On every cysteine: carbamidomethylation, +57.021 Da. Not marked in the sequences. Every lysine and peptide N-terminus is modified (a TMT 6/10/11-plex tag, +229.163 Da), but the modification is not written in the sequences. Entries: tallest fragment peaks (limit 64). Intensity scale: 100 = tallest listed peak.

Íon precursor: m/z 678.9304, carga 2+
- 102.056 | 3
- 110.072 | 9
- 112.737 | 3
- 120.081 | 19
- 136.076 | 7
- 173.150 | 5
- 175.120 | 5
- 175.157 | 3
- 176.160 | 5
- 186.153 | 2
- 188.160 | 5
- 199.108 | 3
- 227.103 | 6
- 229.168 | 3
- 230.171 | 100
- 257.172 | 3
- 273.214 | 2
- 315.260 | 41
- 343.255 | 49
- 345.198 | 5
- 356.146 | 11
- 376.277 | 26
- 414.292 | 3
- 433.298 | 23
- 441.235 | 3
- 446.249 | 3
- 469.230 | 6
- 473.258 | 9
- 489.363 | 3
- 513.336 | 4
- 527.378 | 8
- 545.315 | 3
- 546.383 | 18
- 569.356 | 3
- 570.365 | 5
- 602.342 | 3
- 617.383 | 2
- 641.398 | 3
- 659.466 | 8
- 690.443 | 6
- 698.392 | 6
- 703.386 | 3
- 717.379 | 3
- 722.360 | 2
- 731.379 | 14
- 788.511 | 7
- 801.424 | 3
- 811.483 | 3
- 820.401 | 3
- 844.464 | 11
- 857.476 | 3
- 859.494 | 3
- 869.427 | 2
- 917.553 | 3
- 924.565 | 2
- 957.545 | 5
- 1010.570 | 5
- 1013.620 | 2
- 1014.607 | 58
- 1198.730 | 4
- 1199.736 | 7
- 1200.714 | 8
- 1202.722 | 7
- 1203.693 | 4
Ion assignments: 102.056 = immonium E; 199.108 = PE-CO internal; 227.103 = PE internal; 230.171 = tag ion; 315.260 = a1; 343.255 = b1; 356.146 = PEE internal; 376.277 = y1; 433.298 = y2; 469.230 = PEEI internal; 546.383 = y3; 569.356 = b3; 659.466 = y4; 698.392 = b4; 788.511 = y5; 811.483 = b5; 917.553 = y6; 924.565 = b6; 1014.607 = y7
Top hit: IPEEILGK, 99%
Share of listed intensity explained: 63%; Bonds covered: 7 of 7; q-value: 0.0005; Precursor neutral mass: 1355.846 Da

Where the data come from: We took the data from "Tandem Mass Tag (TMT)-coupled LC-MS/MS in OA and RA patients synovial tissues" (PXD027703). Organism: Homo sapiens. Sample details: run type: fraction series; material: synovial tissue; mixed groups: rheumatoid arthritis pools and osteoarthritis pools; extract: high pH reversed-phase peptide fraction. Digestion: trypsin. For these measurements the instrument was Q Exactive and fragmentation was done by HCD.